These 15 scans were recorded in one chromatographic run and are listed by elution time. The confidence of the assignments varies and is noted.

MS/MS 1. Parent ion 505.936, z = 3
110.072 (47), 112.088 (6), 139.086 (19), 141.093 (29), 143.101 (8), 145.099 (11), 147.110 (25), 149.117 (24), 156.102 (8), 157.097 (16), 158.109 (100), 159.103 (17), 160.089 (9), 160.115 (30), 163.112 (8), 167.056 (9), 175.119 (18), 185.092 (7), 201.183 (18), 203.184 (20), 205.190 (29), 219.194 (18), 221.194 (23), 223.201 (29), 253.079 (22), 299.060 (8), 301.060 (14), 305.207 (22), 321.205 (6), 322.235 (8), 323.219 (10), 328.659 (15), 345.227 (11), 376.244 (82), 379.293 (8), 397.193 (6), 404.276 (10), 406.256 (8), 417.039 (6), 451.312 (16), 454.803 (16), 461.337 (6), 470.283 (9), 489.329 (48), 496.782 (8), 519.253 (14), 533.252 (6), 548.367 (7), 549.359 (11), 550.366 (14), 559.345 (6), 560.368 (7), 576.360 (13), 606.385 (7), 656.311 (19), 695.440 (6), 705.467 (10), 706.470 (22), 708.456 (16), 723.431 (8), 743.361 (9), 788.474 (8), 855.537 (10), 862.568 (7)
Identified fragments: 110.072 is imm H; 112.088 is imm R-NH3; 175.119 is y1+; 328.659 is y5++; 397.193 is y6++; 406.256 is b1+; 519.253 is y4+; 548.367 is a3+; 576.360 is b3+; 656.311 is y5+; 695.440 is a4+; 723.431 is b4+
Best candidate: [iTRAQ8plex]-TLGFHHEQSR
Probability: 80%
Observed mass: 1514.786 Da

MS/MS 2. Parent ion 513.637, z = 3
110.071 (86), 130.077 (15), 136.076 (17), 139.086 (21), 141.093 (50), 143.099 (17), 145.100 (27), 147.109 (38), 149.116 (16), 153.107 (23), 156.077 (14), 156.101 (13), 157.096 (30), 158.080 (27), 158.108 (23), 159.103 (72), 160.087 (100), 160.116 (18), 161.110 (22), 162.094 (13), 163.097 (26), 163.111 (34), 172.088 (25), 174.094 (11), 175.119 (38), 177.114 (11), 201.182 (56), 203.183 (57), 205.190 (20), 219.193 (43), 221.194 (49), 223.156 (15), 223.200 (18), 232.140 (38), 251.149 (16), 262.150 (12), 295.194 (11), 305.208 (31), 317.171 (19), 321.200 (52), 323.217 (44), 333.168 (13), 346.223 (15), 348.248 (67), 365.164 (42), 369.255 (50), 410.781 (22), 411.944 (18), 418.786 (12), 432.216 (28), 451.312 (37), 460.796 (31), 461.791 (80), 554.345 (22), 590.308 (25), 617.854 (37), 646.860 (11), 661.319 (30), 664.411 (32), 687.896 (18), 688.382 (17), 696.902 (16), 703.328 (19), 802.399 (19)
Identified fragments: 172.088 is y3-H2O++; 175.119 is y1+; 232.140 is y2+; 305.208 is intact tag; 369.255 is b1++; 418.786 is b2++; 432.216 is y4+; 554.345 is b5++; 703.328 is y7+; 802.399 is y8+
Best candidate: [iTRAQ8plex]-K[iTRAQ8plex]VGVDAEGR
Probability: 45%
Observed mass: 1537.889 Da

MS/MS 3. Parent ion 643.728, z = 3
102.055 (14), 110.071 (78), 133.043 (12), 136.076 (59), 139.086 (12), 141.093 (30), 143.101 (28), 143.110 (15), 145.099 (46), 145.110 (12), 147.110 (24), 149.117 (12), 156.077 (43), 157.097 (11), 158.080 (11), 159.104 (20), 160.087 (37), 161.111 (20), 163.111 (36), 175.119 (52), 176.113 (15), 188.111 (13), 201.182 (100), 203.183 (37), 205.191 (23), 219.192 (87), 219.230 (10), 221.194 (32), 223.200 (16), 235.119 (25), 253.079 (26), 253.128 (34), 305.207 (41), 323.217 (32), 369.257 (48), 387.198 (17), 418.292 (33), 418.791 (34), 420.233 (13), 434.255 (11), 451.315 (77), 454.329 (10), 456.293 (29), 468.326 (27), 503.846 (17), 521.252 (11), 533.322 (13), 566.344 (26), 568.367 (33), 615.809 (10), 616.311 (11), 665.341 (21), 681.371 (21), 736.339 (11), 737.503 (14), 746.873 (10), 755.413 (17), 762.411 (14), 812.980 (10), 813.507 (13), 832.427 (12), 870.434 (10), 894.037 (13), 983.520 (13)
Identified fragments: 102.055 is imm E; 369.257 is b1++; 418.791 is b2++; 451.315 is y1+; 468.326 is b3++; 503.846 is b4++; 566.344 is y2+; 568.367 is b5++; 681.371 is y3+; 737.503 is b1+
Best candidate: [iTRAQ8plex]-K[iTRAQ8plex]VVAELN[Deamidated]DK[iTRAQ8plex]
Probability: 99%
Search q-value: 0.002
Observed mass: 1928.162 Da

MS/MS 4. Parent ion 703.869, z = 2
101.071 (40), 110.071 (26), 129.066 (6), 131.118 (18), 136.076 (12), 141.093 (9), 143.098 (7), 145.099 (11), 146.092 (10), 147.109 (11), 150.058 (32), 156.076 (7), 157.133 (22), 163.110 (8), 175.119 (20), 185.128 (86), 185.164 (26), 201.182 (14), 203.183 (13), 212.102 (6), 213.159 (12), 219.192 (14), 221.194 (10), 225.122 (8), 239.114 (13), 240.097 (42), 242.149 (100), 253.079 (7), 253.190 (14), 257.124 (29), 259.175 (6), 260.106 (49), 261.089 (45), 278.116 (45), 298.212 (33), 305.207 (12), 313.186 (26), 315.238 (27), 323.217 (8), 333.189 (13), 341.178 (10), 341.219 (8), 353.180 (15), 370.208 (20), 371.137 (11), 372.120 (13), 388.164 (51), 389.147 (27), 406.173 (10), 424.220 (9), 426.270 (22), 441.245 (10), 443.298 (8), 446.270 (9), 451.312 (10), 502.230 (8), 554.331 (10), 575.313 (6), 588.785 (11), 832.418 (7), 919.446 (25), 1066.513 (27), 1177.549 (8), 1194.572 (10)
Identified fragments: 101.071 is imm Q; 175.119 is y1+; 185.164 is a2+; 213.159 is b2+; 333.189 is y3+; 341.219 is b3+; 446.270 is y4+; 575.313 is b5+; 588.785 is y10-H2O++; 832.418 is b7+; 919.446 is y8+; 1066.513 is y9+; 1177.549 is y10-NH3+; 1194.572 is y10+
Best candidate: VLQFSEQEIGTR
Probability: 90%
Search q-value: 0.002
Observed mass: 1405.723 Da

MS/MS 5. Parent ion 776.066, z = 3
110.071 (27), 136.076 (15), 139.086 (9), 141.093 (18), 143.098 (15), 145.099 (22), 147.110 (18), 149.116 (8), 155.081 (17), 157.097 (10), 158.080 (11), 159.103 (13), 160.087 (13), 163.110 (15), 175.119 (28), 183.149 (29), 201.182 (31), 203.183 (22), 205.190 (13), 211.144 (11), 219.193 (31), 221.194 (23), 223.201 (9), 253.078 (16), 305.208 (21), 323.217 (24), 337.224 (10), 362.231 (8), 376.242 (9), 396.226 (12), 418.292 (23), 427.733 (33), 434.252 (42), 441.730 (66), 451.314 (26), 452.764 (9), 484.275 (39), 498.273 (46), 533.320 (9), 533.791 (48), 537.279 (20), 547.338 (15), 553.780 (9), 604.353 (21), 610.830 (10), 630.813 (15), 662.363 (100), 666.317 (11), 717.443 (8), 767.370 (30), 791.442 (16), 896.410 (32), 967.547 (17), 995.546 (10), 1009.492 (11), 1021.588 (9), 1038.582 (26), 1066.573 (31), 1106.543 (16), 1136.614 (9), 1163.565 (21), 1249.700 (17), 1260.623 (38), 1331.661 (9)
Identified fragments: 175.119 is y1+; 441.730 is b4++; 498.273 is b5++; 533.791 is b6++; 537.279 is y5+; 553.780 is y10++; 610.830 is b8++; 630.813 is y12++; 666.317 is y6+; 767.370 is y7+; 896.410 is y8+; 967.547 is a5+; 995.546 is b5+; 1009.492 is y9+; 1038.582 is a6+; 1066.573 is b6+; 1106.543 is y10+; 1163.565 is y11+; 1260.623 is y12+; 1331.661 is y13+
Best candidate: [iTRAQ8plex]-RFNC[Carbamidomethyl]IAPGPIETEGAFSR
Probability: 99%
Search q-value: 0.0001
Observed mass: 2325.176 Da

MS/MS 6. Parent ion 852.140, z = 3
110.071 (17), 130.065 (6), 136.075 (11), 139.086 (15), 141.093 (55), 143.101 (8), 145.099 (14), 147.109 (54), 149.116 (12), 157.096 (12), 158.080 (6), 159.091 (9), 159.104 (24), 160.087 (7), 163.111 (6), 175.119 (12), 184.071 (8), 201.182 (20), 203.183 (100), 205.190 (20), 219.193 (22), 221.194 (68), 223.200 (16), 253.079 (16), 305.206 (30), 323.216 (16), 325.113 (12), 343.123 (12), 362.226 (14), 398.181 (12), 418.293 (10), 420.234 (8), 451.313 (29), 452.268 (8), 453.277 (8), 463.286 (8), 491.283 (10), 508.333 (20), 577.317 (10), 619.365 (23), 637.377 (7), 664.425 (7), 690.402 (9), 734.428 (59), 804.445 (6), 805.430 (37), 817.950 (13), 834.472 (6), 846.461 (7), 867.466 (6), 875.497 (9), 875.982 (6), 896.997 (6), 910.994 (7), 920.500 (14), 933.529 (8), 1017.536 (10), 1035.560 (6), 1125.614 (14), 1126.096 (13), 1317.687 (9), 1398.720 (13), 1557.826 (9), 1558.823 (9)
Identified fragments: 159.091 is imm W; 362.226 is b1+; 398.181 is PWN internal; 451.313 is y1+; 463.286 is b2+; 508.333 is y2+; 577.317 is b3+; 619.365 is b6++; 637.377 is y3+; 690.402 is b4+; 734.428 is y4+; 805.430 is b5+; 817.950 is b9++; 846.461 is p-NH3+++; 875.497 is y9++; 910.994 is b10++; 920.500 is y5+; 1017.536 is y6-NH3+; 1317.687 is y8+
Best candidate: [iTRAQ8plex]-GTNLDK[iTRAQ8plex]PWNWPEGK[iTRAQ8plex]
Probability: 99%
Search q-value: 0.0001
Observed mass: 2553.398 Da

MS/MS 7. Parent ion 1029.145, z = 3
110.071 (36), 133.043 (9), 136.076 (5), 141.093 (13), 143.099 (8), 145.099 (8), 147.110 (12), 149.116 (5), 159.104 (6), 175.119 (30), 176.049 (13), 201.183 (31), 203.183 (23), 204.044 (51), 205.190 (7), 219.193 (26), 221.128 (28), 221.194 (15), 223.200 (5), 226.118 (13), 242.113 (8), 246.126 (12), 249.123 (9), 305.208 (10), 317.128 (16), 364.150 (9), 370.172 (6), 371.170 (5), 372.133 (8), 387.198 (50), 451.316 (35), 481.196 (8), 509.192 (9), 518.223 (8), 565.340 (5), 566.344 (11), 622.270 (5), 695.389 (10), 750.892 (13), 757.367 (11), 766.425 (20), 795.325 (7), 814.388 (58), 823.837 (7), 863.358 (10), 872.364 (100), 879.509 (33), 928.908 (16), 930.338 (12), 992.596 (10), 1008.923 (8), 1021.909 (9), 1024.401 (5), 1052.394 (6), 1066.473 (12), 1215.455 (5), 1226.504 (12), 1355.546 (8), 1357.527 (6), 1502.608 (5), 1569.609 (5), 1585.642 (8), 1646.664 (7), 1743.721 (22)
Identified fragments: 110.071 is imm H; 133.043 is imm C(cam); 136.076 is imm Y; 221.128 is a2+; 249.123 is b2+; 364.150 is b3+; 372.133 is PC[Carbamidomethyl]N internal; 451.316 is y1+; 509.192 is PC[Carbamidomethyl]NH internal; 566.344 is y2+; 695.389 is y3+; 750.892 is y10++; 766.425 is y4+; 879.509 is y5+; 992.596 is y6+; 1024.401 is a9+; 1052.394 is b9+; 1215.455 is b10+; 1585.642 is b13+
Best candidate: TFDSFDDSHYQIEPC[Carbamidomethyl]NHILAEDK[iTRAQ8plex]
Probability: 99%
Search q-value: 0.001
Observed mass: 3084.413 Da

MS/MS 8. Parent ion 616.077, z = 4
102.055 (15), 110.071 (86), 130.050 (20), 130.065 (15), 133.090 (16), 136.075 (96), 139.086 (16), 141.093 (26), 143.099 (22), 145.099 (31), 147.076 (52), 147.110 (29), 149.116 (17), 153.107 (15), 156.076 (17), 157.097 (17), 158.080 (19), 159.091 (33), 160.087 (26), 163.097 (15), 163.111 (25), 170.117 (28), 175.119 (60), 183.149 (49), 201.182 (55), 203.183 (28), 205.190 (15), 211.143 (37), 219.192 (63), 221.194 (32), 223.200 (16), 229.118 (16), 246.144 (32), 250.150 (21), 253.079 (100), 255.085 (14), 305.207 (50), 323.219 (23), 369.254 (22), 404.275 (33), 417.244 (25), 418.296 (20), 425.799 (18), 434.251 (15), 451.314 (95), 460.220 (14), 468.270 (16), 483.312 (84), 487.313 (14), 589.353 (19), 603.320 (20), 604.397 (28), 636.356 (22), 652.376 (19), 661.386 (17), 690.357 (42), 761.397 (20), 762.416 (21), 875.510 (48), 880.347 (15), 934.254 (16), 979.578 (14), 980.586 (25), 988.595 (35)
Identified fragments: 102.055 is imm E; 136.075 is imm Y; 159.091 is imm W; 175.119 is y1+; 369.254 is b1++; 417.244 is y3+; 425.799 is b2++; 483.312 is b3++; 589.353 is b5++; 603.320 is y4+; 652.376 is b7-H2O++; 661.386 is b7++; 690.357 is y5+; 761.397 is y6+
Best candidate: [iTRAQ8plex]-K[iTRAQ8plex]IDPN[Deamidated]GSYDTASWLER
Probability: 95%
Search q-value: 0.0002
Observed mass: 2460.279 Da

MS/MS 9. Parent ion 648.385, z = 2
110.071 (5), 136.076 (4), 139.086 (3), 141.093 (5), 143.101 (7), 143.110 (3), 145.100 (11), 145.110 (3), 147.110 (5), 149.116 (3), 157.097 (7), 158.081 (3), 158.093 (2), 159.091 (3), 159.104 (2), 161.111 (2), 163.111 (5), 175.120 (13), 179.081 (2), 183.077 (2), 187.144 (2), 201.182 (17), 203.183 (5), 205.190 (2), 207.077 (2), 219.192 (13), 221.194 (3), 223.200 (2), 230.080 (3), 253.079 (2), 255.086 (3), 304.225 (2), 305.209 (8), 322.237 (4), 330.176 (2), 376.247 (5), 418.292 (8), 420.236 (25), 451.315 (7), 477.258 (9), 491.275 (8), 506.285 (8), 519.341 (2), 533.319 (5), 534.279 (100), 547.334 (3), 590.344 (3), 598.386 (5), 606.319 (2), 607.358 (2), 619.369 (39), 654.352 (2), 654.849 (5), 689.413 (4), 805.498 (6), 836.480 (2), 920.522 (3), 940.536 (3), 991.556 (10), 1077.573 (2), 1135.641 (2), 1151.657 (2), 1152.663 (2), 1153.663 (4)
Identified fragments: 158.093 is y1-NH3+; 175.120 is y1+; 330.176 is y3-NH3+; 376.247 is b1+; 491.275 is b2+; 590.344 is b3+; 607.358 is y5+; 689.413 is b4+; 805.498 is y7+; 836.480 is b5+; 920.522 is y8+
Best candidate: [iTRAQ8plex]-AN[Deamidated]VVFITAR
Probability: 80%
Observed mass: 1294.755 Da

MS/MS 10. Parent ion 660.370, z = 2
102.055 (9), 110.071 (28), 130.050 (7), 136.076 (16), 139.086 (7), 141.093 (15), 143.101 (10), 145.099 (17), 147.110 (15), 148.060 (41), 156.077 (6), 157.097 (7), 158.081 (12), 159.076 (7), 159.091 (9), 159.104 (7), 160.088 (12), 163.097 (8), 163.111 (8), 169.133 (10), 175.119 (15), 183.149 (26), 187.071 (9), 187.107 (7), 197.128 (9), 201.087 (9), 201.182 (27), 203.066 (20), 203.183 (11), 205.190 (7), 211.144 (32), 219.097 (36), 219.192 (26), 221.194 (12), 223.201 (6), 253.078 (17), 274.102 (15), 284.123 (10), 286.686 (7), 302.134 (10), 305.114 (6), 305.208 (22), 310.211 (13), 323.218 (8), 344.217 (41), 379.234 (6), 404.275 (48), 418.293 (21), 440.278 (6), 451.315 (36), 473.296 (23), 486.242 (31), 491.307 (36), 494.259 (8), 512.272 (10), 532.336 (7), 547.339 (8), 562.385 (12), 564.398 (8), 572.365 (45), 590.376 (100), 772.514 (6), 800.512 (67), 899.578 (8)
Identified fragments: 102.055 is imm E; 130.050 is y1-H2O+; 148.060 is y1+; 201.087 is y2-H2O+; 219.097 is y2+; 274.102 is SDA internal; 284.123 is VSD-H2O internal; 302.134 is VSD internal; 305.208 is intact tag; 310.211 is VPI internal; 404.275 is b1+; 473.296 is b2-H2O+; 491.307 is b2+; 562.385 is a3+; 572.365 is b3-H2O+; 590.376 is b3+; 772.514 is a5+; 800.512 is b5+; 899.578 is b6+
Best candidate: [iTRAQ8plex]-VSVPIVSDAE
Probability: 99%
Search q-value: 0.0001
Observed mass: 1318.725 Da

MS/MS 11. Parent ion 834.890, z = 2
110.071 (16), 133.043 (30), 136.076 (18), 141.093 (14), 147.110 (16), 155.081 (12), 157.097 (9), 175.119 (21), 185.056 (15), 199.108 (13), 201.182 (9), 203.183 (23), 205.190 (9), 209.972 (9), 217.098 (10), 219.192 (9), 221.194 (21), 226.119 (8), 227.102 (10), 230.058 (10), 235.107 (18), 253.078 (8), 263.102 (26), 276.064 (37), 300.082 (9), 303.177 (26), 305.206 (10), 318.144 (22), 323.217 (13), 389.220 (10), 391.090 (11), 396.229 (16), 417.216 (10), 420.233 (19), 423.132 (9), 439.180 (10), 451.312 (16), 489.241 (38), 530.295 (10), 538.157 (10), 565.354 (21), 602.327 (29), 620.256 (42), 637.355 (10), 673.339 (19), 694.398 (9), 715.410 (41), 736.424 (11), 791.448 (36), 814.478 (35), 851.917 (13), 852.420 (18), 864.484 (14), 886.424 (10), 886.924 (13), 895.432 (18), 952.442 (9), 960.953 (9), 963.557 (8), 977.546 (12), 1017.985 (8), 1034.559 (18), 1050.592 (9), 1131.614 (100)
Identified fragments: 133.043 is imm C(cam); 136.076 is imm Y; 175.119 is y1+; 235.107 is a2+; 263.102 is b2+; 303.177 is y2+; 318.144 is PGY internal; 391.090 is DC[Carbamidomethyl]D internal; 423.132 is b3+; 489.241 is y4+; 530.295 is PGYVL internal; 538.157 is b4+; 602.327 is y5+; 715.410 is y6+; 814.478 is y7+; 977.546 is y8+; 1034.559 is y9+; 1131.614 is y10+
Best candidate: FDC[Carbamidomethyl]DPGYVLLGEQR
Probability: 99%
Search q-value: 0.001
Observed mass: 1667.765 Da

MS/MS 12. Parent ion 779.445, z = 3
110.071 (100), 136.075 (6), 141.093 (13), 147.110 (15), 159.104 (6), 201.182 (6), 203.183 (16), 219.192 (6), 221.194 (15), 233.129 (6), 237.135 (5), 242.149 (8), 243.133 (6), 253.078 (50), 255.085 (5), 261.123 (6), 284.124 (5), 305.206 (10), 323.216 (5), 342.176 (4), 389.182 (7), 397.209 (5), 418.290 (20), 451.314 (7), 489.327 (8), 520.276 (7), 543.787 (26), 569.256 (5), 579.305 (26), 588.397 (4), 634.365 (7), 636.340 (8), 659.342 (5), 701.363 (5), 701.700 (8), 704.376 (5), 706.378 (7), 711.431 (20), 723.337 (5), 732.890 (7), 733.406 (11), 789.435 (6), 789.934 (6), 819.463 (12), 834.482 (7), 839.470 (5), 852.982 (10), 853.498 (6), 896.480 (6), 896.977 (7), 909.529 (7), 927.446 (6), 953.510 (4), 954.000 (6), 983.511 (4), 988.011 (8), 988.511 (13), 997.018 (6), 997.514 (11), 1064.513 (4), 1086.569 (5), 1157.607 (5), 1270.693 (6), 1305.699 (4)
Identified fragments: 110.071 is imm H; 136.075 is imm Y; 451.314 is y1+; 704.376 is b9++; 733.406 is b4+; 896.480 is b5+; 1157.607 is b7+; 1270.693 is b8+
Best candidate: [iTRAQ8plex]-SPPFYFNLHRHSPK[iTRAQ8plex] isolated at M+1
Probability: 30%
Lower-ranked matches: [iTRAQ8plex]-SARPHWTSPLREYK[iTRAQ8plex] (10%)
More than one sequence is compatible with the scan.
Observed mass: 2335.313 Da (M+1 peak)

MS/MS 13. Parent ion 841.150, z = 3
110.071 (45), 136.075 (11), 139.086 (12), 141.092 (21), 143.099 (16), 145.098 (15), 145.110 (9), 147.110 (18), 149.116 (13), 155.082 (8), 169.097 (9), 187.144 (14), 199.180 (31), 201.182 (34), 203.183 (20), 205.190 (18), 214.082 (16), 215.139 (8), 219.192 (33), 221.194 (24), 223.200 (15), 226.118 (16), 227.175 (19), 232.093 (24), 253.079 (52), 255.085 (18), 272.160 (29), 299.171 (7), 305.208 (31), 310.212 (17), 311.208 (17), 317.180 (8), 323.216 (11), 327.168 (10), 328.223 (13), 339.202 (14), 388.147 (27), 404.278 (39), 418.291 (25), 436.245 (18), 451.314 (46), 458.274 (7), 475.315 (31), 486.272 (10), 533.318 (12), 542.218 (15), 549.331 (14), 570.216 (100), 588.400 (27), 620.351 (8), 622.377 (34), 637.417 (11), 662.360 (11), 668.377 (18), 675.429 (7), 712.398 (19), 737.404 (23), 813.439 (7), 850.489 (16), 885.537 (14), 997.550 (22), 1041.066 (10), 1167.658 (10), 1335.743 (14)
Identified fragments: 136.075 is imm Y; 199.180 is a2+; 227.175 is b2+; 310.212 is b3-H2O+; 328.223 is b3+; 451.314 is y1+; 637.417 is y3+; 885.537 is y5+; 1041.066 is y13++
Best candidate: IITIGYGEDK[iTRAQ8plex]EITFSVK[iTRAQ8plex]
Probability: 80%
Observed mass: 2520.428 Da

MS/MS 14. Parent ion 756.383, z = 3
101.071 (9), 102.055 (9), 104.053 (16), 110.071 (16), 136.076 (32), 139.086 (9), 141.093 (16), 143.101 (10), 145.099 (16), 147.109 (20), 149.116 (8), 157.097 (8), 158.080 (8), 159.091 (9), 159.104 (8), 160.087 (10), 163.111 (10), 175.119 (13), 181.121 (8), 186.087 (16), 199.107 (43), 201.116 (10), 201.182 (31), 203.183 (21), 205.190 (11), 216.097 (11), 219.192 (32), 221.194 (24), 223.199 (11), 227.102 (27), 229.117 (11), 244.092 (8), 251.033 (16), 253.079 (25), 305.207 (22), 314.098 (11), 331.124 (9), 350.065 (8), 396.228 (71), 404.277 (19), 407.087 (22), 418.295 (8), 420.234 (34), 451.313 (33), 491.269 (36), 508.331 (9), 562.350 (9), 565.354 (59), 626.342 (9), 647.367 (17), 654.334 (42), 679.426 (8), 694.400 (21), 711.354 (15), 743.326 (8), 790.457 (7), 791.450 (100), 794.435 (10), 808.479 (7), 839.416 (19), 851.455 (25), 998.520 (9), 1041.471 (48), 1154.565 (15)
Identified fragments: 101.071 is imm Q; 102.055 is imm E; 104.053 is imm M; 229.117 is y2-H2O+; 331.124 is SQD internal; 396.228 is y4-NH3++; 404.277 is b1+; 647.367 is b3+; 679.426 is y3+; 790.457 is y4-H2O+; 791.450 is y4-NH3+; 794.435 is b4+; 808.479 is y4+; 851.455 is b5+; 998.520 is b6+
Best candidate: [iTRAQ8plex]-VNEFGFSQDMEK[iTRAQ8plex]EV
Probability: 99%
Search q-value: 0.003
Observed mass: 2266.127 Da

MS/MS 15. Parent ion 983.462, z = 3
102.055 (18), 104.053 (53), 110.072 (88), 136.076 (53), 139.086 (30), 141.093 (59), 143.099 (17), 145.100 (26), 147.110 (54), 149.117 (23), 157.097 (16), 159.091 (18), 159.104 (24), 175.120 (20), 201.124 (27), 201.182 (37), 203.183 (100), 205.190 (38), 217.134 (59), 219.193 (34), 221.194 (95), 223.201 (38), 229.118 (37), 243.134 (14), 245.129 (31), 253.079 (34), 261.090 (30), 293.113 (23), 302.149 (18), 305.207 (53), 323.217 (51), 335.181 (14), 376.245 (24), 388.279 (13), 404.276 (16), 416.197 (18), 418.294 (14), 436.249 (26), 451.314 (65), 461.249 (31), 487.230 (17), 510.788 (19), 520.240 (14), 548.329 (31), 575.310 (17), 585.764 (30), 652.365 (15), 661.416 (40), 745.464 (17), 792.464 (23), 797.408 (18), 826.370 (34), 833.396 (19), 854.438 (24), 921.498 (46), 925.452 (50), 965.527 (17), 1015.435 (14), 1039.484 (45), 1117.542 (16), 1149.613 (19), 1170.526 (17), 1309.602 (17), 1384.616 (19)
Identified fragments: 102.055 is imm E; 104.053 is imm M; 110.072 is imm H; 136.076 is imm Y; 293.113 is y2-H2O+; 436.249 is b1+; 826.370 is b4+; 925.452 is b5+; 1015.435 is y8+; 1039.484 is b6+; 1117.542 is y19-H2O++; 1170.526 is b7+; 1384.616 is b9+
Best candidate: [iTRAQ8plex]-MC[Carbamidomethyl]TEVNMVDLVTVHHEMGHIEY
Probability: 85%
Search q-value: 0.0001
Observed mass: 2947.364 Da

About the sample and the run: The sample under study is from Penaeus vannamei. Experimental condition: material: hepatopancreas; treatment: white spot syndrome virus infection; time: 12 h post infection. Protease for the digest: trypsin. Measured on Q Exactive HF.